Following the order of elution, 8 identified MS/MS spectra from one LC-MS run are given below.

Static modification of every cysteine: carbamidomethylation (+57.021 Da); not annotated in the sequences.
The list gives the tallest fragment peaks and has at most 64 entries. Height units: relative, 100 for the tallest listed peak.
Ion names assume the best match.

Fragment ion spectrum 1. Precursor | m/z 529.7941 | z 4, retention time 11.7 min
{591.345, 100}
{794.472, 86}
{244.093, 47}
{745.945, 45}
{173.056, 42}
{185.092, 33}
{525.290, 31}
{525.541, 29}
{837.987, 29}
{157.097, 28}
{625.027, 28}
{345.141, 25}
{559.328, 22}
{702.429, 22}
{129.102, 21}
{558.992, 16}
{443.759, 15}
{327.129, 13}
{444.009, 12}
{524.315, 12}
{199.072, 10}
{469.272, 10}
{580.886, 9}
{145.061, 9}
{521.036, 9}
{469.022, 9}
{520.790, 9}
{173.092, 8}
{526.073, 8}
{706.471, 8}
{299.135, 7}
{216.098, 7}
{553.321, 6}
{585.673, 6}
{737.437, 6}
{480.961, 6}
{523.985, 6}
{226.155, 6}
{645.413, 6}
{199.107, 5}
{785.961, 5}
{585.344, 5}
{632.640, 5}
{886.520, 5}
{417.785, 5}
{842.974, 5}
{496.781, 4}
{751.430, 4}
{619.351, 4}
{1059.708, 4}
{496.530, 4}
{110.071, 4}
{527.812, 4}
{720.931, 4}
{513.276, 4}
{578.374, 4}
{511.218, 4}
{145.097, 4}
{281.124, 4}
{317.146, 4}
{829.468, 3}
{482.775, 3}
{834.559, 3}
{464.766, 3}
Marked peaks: 578.374 y4 | 706.471 y5 +K | 834.559 y6 +K | 417.785 y6^2 | 1059.708 y8 +PK | 580.886 y9^2 +T | 645.413 y10^2 +E | 702.429 y11^2 +N | 745.945 y12^2 +S | 794.472 y13^2 +P | 837.987 y14^2 +S | 558.992 y14^3 | 886.520 y15^2 +P | 591.345 y15^3 | 625.027 y16^3 +T | 469.022 y16^4 | 173.056 b2 +DG | 244.093 b3 +A | 345.141 b4 +T | 737.437 y12-NH3^2 | 785.961 y13-NH3^2 | 829.468 y14-NH3^2 | 327.129 b4-H2O | 511.218 b6-H2O | 145.061 a2 | 216.098 a3 | 317.146 a4 | 525.290 precursor-H2O^4 | 525.541 precursor-NH3^4 | 145.097 AT-CO internal | 157.097 PS-CO internal | 173.092 AT internal | 185.092 PS internal | 199.107 TP internal | 226.155 PK internal | 281.124 PSN-H2O internal | 299.135 PSN internal | 469.272 y16^4 M+1 | 559.328 y14^3 M+1
Candidate peptides:
1. DGATPSPSNETPKKKKKRF: 99%

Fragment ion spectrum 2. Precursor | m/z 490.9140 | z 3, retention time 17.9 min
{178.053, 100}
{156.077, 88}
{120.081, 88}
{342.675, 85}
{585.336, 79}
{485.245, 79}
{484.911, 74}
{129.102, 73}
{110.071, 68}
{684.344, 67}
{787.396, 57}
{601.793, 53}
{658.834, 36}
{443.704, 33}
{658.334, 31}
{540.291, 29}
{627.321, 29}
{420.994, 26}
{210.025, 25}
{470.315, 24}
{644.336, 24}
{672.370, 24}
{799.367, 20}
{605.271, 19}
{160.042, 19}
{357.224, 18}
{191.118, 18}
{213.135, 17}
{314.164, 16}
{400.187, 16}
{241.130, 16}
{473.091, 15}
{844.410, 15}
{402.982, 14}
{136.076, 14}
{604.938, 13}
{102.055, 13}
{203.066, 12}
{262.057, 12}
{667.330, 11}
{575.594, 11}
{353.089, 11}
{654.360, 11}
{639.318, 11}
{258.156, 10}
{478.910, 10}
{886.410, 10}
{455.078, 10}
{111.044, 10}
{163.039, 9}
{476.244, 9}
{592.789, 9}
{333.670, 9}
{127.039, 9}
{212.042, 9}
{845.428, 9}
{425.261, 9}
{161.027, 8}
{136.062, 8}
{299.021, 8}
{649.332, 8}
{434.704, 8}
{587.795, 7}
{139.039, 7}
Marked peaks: 156.077 y1 +H | 425.261 y3 +RL | 213.135 y3^2 | 540.291 y4 +D | 627.321 y5 +S | 314.164 y5^2 | 684.344 y6 +G | 342.675 y6^2 | 799.367 y7 +D | 400.187 y7^2 | 886.410 y8 +S | 443.704 y8^2 | 258.156 b2 +TR | 357.224 b3 +V | 470.315 b4 +L | 585.336 b5 +D | 672.370 b6 +S | 787.396 b7 +D | 844.410 b8 +G | 601.793 b11^2 +SDR | 658.334 b12^2 +L | 333.670 y6-H2O^2 | 434.704 y8-H2O^2 | 241.130 b2-NH3 | 654.360 b6-H2O | 592.789 b11-H2O^2 | 649.332 b12-H2O^2 | 484.911 precursor-H2O^3 | 485.245 precursor-NH3^3 | 203.066 DS internal | 110.071 Imm-H | 658.834 b12^2 M+1
Candidate peptides:
1. TRVLDSDGSDRLH: 99%

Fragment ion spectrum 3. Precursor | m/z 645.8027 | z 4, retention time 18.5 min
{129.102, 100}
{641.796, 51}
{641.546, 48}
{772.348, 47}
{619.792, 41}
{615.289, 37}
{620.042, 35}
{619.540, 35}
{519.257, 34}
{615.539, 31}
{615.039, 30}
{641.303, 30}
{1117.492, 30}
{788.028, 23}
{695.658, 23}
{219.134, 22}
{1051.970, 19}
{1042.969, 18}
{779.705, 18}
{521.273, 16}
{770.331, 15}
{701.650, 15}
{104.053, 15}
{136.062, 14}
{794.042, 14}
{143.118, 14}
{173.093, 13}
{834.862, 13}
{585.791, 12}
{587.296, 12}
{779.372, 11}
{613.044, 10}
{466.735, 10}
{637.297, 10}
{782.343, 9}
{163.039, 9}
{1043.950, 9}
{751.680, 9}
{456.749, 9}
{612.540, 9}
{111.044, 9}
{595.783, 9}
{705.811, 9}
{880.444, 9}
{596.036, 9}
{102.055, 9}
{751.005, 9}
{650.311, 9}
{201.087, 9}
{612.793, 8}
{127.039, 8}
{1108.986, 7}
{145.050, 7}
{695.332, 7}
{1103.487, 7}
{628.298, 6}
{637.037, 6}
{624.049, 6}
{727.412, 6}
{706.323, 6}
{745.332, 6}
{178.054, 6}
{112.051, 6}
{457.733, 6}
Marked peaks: 219.134 y2 +LS | 519.257 y9^2 | 641.303 y11^2 +ED | 705.811 y12^2 +E | 770.331 y13^2 +E | 834.862 y14^2 +E | 794.042 y20^3 | 595.783 y20^4 | 201.087 b2 +AE | 727.412 b6 | 456.749 b8^2 +GQ | 521.273 b9^2 +E | 585.791 b10^2 +E | 650.311 b11^2 +E | 772.348 b13^2 +ED | 1051.970 b18^2 | 701.650 b18^3 | 1117.492 b19^2 +M | 745.332 b19^3 | 788.028 b20^3 +K | 641.796 b11-NH3^2 | 706.323 b12-NH3^2 | 1042.969 b18-H2O^2 | 1108.986 b19-NH3^2 | 173.093 a2 | 641.546 precursor-NH3^4 | 102.055 Imm-E | 104.053 Imm-M | 596.036 y20^4 M+1
Candidate peptides:
1. AEKRLEGQEEEEDNRDSSMKLS: 90%

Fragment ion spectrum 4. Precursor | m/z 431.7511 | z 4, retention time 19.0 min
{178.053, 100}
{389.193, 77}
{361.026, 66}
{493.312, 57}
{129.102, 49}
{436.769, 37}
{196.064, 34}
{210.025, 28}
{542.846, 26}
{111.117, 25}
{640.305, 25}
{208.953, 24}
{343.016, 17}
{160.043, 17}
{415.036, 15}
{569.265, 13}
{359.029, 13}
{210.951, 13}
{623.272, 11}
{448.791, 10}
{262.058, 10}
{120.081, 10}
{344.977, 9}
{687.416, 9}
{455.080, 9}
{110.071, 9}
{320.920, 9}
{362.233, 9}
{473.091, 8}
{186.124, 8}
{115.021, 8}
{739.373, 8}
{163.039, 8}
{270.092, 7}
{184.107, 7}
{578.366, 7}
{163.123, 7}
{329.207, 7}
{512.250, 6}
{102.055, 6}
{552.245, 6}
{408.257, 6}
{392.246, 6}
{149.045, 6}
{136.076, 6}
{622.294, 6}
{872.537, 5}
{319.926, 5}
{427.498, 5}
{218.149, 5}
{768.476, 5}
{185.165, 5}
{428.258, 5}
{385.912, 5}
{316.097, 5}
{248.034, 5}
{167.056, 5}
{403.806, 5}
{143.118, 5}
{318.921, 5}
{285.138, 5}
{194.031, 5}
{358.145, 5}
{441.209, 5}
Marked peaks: 218.149 y2 +KA | 687.416 y7 | 408.257 y8^2 +K | 872.537 y9 +G | 436.769 y9^2 | 493.312 y10^2 +I | 329.207 y10^3 | 542.846 y11^2 +V | 362.233 y11^3 | 578.366 y12^2 +A | 385.912 y12^3 | 441.209 b4 | 512.250 b5 +A | 569.265 b6 +G | 285.138 b6^2 | 640.305 b7 +A | 739.373 b8 +V | 552.245 b6-NH3 | 622.294 b7-H2O | 623.272 b7-NH3 | 427.498 precursor-NH3^4
Candidate peptides:
1. (pyro)-QSKNAGAVIGKGGKNIKA: 99%

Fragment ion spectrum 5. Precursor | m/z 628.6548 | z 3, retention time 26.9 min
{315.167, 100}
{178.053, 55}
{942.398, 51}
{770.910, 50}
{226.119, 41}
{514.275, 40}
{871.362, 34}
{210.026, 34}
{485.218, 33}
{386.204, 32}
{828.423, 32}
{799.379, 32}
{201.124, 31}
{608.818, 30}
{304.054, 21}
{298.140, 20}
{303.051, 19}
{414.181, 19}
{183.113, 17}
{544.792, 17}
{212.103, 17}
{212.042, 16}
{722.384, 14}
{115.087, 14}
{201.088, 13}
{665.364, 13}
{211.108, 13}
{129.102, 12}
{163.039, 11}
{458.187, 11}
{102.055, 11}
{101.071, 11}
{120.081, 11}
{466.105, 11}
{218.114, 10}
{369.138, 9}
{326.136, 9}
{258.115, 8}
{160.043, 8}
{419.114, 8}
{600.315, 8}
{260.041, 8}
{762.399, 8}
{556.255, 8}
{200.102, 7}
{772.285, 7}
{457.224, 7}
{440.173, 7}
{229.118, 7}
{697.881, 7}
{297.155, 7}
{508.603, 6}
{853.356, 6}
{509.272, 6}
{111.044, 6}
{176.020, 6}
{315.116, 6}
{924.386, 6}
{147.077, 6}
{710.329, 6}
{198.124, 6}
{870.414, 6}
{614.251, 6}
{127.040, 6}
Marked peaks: 147.077 y1 +Q | 509.272 y8^2 | 544.792 y9^2 +A | 608.818 y10^2 +Q | 665.364 y11^2 +I | 722.384 y12^2 +N | 770.910 y13^2 +P | 514.275 y13^3 | 828.423 y14^2 +D | 229.118 b2 +EV | 386.204 y3-H2O | 762.399 y13-NH3^2 | 211.108 b2-H2O | 326.136 b3-H2O | 102.055 a1 | 201.124 a2 | 101.071 Imm-Q
Candidate peptides:
1. EVDPNIQAVRTQEKEQ: 99%

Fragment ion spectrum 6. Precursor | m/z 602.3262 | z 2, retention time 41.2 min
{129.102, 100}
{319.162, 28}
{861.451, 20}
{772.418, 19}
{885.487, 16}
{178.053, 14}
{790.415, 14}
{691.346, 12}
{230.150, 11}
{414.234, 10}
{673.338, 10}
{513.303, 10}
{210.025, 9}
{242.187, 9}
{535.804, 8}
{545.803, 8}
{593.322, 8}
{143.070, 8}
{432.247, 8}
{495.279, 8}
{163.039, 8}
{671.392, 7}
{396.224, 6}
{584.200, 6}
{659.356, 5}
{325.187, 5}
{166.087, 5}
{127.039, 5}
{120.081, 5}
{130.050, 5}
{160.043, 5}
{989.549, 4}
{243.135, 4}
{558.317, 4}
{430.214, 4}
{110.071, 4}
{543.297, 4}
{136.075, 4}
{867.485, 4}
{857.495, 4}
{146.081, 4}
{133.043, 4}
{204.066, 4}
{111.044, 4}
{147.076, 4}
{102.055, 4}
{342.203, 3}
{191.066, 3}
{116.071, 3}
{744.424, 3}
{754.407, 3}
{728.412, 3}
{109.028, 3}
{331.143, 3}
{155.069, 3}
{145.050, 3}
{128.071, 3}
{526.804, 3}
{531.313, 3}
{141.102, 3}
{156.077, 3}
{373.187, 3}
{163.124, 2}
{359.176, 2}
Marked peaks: 191.066 y2 +GD | 319.162 y3 +K | 432.247 y4 +L | 531.313 y5 +V | 691.346 y6 +C | 790.415 y7 +V | 861.451 y8 +A | 989.549 y9 +K | 495.279 y9^2 | 545.803 y10^2 +T | 414.234 b4 | 513.303 b5 +V | 673.338 b6 +C | 885.487 b8 +VL | 535.804 b10^2 +KG | 325.187 b3-H2O | 396.224 b4-H2O | 867.485 b8-H2O | 526.804 b10-H2O^2 | 857.495 a8 | 593.322 precursor-H2O^2 | 331.143 AVC internal | 359.176 VCV internal | 430.214 AVCV internal | 133.043 Imm-C(cam)
Candidate peptides:
1. (ac)-ATKAVCVLKGD: 99%

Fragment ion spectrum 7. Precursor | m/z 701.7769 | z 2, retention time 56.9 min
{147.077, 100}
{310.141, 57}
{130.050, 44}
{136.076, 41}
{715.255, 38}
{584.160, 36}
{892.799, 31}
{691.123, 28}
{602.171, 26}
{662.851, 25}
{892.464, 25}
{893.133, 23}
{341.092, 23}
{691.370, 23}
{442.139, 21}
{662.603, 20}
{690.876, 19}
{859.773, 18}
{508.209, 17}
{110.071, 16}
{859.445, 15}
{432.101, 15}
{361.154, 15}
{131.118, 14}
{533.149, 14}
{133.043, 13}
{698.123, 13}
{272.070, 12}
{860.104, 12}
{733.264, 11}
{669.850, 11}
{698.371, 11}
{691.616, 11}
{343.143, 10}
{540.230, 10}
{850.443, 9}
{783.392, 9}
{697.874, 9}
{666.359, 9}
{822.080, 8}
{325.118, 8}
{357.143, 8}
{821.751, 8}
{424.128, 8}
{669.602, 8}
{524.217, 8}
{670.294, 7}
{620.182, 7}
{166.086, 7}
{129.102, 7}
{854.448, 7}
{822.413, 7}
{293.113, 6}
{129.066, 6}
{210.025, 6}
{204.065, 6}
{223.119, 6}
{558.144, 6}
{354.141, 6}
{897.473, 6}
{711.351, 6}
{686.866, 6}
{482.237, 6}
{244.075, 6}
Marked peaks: 147.077 y1 +Q | 310.141 y2 +Y | 272.070 b2 +(pyro)-QC | 432.101 b3 +C | 533.149 b4 +T | 620.182 b5 +S | 733.264 b6 +I | 129.066 y1-H2O | 130.050 y1-NH3 | 293.113 y2-NH3 | 602.171 b5-H2O | 715.255 b6-H2O | 244.075 a2 | 343.143 SIC-H2O internal | 361.154 SIC internal | 524.217 CSLY internal | 133.043 Imm-C(cam) | 136.076 Imm-Y
Candidate peptides:
1. (pyro)-QCCTSICSLYQ: 99%

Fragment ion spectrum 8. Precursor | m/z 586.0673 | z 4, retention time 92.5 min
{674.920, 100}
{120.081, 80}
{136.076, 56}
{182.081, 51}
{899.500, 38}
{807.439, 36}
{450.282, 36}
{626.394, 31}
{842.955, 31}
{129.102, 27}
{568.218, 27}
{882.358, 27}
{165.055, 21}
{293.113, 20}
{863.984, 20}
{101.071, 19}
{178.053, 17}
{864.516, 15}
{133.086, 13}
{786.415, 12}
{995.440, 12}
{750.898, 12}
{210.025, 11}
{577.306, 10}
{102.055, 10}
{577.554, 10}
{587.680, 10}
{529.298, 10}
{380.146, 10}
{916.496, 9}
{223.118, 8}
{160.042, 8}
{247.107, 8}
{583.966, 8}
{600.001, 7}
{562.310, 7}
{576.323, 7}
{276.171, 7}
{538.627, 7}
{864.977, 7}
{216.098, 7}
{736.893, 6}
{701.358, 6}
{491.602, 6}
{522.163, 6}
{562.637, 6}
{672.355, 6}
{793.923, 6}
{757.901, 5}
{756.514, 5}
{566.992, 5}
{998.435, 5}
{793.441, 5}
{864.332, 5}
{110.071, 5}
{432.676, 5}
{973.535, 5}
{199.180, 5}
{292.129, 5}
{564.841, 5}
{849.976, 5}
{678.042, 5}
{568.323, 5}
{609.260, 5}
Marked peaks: 182.081 y1 +Y | 276.171 b2 +FK | 701.358 b12^2 | 750.898 b13^2 +V | 807.439 b14^2 +L | 538.627 b14^3 | 863.984 b15^2 +I | 576.323 b15^3 | 899.500 b16^2 +A | 600.001 b16^3 | 678.042 b18^3 +FS | 292.129 y2-H2O | 293.113 y2-NH3 | 380.146 y3-NH3 | 101.071 Imm-Q | 102.055 Imm-E | 110.071 Imm-H | 120.081 Imm-F | 136.076 Imm-Y
Candidate peptides:
1. FKDLGEEHFKGLVLIAFSQY: 90%
Looks chimeric with: AADHDVGSELPPEGVLGALLRVK (4+, m/z 586.58): 609.260 b6 | 756.514 y7 | 882.358 b9 | 995.440 b10

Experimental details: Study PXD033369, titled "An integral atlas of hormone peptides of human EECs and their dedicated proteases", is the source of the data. Sample origin: Homo sapiens. Sample conditions: genotype: CPE knockout. Data were acquired on peptides that had not been treated with a protease. Recorded on Orbitrap Exploris 480.